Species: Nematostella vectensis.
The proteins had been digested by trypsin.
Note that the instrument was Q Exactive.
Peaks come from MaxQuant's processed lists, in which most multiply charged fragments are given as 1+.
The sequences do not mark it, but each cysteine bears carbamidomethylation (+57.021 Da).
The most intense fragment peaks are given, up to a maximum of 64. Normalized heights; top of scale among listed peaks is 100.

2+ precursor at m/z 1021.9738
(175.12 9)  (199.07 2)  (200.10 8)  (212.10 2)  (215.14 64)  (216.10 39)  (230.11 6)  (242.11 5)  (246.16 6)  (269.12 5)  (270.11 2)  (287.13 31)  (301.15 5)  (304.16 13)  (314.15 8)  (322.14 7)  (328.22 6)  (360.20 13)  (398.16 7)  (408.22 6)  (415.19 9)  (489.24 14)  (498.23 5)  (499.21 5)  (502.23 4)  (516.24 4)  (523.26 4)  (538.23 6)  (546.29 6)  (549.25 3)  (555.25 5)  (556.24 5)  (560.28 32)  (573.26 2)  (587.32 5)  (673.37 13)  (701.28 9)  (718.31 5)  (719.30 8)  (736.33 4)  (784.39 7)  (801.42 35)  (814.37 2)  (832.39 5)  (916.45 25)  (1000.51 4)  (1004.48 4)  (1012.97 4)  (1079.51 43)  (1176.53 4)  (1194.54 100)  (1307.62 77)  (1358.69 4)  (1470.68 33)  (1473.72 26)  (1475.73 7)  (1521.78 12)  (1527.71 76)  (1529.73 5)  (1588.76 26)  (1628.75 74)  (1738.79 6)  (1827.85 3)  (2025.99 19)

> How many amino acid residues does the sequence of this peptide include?
18 residues long.

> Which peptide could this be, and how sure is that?
TNAQTGYIDYDQLAENAR, 99%

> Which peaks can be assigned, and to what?
  175.12 y1
  199.07 b2-NH3
  200.10 int AQ
  212.10 int QT-H2O
  216.10 b2
  230.11 int QT
  246.16 y2
  269.12 b3-H2O
  270.11 b3-NH3
  287.13 b3
  301.15 int AQT
  322.14 int TGY
  360.20 y3
  398.16 b4-NH3
  415.19 b4
  489.24 y4
  498.23 b5-H2O
  499.21 b5-NH3
  516.24 b5
  555.25 b6-H2O
  556.24 b6-NH3
  560.28 y5
  573.26 b6
  673.37 y6
  718.31 b7-H2O
  719.30 b7-NH3
  736.33 b7
  784.39 y7-NH3
  801.42 y7
  832.39 b8-NH3
  916.45 y8
  1012.97 p-H2O 2+
  1079.51 y9
  1176.53 y10-H2O
  1194.54 y10
  1307.62 y11
  1470.68 y12
  1527.71 y13
  1628.75 y14
  1738.79 y15-H2O
  1827.85 y16

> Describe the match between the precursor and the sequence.
Error -0.5 ppm vs. calculated m/z 1021.9743.

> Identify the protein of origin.
Serine hydroxymethyltransferase (NEMVEDRAFT_v1g129467, A7SS63), residues 164 to 181.

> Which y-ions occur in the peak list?
y1, y2, y3, y4, y5, y6, y7, y8, y9, y10, y11, y12, y13, y14 and y16.

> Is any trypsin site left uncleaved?
The peptide contains none.